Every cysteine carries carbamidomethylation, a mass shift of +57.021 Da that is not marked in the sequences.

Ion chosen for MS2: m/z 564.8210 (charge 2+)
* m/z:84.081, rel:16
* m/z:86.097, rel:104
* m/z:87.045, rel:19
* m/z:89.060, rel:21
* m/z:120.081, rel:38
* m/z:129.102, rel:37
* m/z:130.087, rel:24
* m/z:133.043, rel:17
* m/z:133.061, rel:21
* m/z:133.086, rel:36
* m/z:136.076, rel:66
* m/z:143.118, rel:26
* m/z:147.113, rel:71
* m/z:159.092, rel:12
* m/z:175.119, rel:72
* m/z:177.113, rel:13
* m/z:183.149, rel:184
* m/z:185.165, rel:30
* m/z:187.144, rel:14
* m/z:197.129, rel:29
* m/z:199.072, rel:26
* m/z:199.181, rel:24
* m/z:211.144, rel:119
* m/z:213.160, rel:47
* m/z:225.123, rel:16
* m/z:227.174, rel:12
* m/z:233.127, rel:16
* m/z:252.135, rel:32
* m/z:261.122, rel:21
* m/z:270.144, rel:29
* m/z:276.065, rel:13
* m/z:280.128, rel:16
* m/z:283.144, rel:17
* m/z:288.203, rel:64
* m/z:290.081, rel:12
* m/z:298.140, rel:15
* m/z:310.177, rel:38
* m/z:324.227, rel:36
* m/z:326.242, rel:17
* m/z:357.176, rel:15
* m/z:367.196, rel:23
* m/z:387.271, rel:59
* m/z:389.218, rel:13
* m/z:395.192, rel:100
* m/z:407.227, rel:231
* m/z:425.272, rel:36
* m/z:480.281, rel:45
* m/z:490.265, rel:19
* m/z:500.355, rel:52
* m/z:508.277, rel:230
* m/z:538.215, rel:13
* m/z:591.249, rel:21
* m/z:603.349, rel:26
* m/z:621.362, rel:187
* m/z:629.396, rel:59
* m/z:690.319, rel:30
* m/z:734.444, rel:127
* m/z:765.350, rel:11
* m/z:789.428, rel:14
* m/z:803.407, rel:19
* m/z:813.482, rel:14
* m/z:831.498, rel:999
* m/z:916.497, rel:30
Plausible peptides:
1. [-17.0265]-QSVPLLTPYK [near certain]
Molecular formula: C54H85N11O15
Calculated mass: 1127.6227 Da
Mass error: +4.2 ppm
Share of listed intensity explained: 76%
Backbone bonds with an ion: 8 of 9
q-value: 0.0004
Precursor neutral mass: 1127.627 Da
Ion assignments: Imm-K-NH3 (84.081), Imm-L/I (86.097), y1-H2O (129.102), y1-NH3 (130.087), Imm-Y (136.076), y1 (147.113), int. PL-CO (183.149), int. VP (197.129), b2 (199.072), int. LL-CO (199.181), int. PL (211.144), int. LL (227.174), int. PY-CO (233.127), int. PY (261.122), a3 (270.144), b3-H2O (280.128), b3 (298.140), y2 (310.177), int. PLL (324.227), a4 (367.196), y3-H2O (389.218), b4 (395.192), y3 (407.227), a5 (480.281), b5-H2O (490.265), b5 (508.277), b6-H2O (603.349), b6 (621.362), y6 (734.444), y7-H2O (813.482), y7 (831.498)

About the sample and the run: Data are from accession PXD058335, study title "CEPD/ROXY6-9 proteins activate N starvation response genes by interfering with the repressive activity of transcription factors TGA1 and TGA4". The specimen is from Arabidopsis thaliana. Sample details: strain: Col-0; material: root; treatment: biotin 150 µM, 1 h; extract: streptavidin pull-down of biotinylated proteins. Proteolysis was carried out with trypsin. Mass spectrometer used: Q Exactive HF. Where isotope peaks gave a fragment's charge, it was converted to its singly charged m/z.